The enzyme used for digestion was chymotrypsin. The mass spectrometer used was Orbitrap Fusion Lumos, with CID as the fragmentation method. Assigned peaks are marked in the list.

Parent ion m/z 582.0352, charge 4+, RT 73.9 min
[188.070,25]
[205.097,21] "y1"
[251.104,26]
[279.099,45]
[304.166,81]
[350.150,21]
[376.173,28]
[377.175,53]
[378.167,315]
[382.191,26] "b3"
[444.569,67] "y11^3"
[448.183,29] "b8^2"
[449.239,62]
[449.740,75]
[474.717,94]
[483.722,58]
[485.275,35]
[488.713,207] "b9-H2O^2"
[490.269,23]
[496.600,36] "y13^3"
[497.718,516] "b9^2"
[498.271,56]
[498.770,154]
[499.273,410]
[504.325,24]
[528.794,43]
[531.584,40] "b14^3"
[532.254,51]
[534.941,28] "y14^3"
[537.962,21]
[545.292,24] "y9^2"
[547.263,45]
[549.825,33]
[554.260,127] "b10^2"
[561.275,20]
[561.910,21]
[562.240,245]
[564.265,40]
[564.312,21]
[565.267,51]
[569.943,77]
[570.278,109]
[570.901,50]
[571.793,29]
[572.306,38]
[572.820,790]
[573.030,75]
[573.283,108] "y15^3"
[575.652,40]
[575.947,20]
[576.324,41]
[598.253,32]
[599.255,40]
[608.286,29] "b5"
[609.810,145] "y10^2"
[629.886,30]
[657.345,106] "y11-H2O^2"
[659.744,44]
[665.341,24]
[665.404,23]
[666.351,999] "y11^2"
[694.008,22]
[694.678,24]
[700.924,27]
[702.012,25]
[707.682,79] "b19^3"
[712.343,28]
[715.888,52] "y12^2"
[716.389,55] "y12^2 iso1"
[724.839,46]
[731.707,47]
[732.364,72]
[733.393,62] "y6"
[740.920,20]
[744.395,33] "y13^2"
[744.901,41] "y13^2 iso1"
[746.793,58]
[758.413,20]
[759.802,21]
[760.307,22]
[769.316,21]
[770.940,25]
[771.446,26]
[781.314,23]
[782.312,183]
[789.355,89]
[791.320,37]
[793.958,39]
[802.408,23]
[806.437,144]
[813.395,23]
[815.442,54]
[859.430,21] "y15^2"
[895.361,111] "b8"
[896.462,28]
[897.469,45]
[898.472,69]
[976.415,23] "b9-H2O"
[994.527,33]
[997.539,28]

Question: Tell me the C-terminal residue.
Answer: Tryptophan [W].

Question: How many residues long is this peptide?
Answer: It has 20 residues.

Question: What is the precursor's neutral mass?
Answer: That works out to 2324.112 Da: (m/z − 1.00728) × 4.

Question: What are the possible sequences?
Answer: HMLPEDDGVLERAEGTKIEW
Probability correct: 0.99
Next best: n/a